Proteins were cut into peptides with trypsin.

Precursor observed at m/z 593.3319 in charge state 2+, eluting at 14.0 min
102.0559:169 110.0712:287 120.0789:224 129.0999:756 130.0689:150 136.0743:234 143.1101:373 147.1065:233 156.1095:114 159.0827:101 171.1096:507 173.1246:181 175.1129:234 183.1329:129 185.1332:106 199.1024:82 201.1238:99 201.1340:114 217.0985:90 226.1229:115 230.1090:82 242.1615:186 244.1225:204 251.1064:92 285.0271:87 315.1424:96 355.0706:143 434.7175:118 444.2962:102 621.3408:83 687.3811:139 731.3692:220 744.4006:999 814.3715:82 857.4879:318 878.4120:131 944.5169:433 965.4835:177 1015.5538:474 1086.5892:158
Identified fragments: 744.4006 -> y(7) | 171.1096 -> b(2) | 1015.5538 -> y(10) | 944.5169 -> y(9) | 857.4879 -> y(8) | 102.0559 -> imm(E) | 1086.5892 -> y(11) | 687.3811 -> y(6) | 444.2962 -> y(4)
Candidates, best first:
- VAASLGNEAVVR (99%)
PTMs: none | Calculated monoisotopic mass: 1184.6513 Da | Mass error: -1.8 ppm | Bond coverage: 7 of 11 | Stretches of unproven order: N7-E8, A9-R12